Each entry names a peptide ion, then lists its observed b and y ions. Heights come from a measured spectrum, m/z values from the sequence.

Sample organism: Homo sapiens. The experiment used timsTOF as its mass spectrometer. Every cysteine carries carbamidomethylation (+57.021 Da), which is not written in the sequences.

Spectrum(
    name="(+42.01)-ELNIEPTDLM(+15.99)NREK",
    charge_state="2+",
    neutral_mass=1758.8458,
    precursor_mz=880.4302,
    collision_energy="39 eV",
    mz=np.array([276.155, 641.314, 921.446, 1067.526, 1119.546, 1361.673]),
    intensity=np.array([999, 541, 416, 798, 652, 486]),
    ann=["y2+", "b5+", "y7+", "b9+", "y9+", "y11+"]
)

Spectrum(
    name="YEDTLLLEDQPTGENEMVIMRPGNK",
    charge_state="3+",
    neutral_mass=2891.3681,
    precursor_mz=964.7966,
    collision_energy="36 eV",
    mz=np.array([293.113, 351.689, 408.140, 408.231, 415.230, 509.188, 571.331, 622.272, 702.372, 735.356, 815.456, 836.911, 848.440, 900.940, 914.524, 958.454, 977.483, 1022.975, 1045.565, 1079.517, 1092.510, 1136.059, 1174.607, 1192.601, 1220.568, 1239.580, 1243.125, 1300.638, 1365.160, 1418.669, 1474.714]),
    intensity=np.array([518, 800, 455, 580, 251, 403, 167, 612, 580, 502, 361, 492, 622, 335, 246, 863, 335, 638, 324, 555, 188, 999, 188, 507, 523, 330, 356, 361, 282, 241, 450]),
    ann=["b2+", "y6++", "b3+", "y7++", "y4+", "b4+", "y5+", "b5+", "y6+", "b6+", "y7+", "y15++", "b7+", "y16++", "y8+", "y17++", "b8+", "y18++", "y9+", "y19++", "b9+", "y20++", "y10+", "y21++", "b10+", "b21++", "y22++", "y23++", "y24++", "b12+", "y13+"]
)

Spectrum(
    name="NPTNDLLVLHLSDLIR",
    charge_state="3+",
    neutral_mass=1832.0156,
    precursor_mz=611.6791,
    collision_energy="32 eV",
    mz=np.array([401.287, 427.248, 483.790, 516.314, 533.324, 589.866, 603.346, 646.408, 703.922, 716.430, 760.943, 768.389, 811.467, 853.489, 966.573, 980.541, 1065.641]),
    intensity=np.array([387, 753, 352, 366, 535, 999, 408, 380, 457, 514, 732, 556, 872, 232, 274, 302, 478]),
    ann=["y3+", "y7++", "y8++", "y4+", "y9++", "y10++", "y5+", "y11++", "y12++", "y6+", "y13++", "b7+", "y14++", "y7+", "y8+", "b9+", "y9+"]
)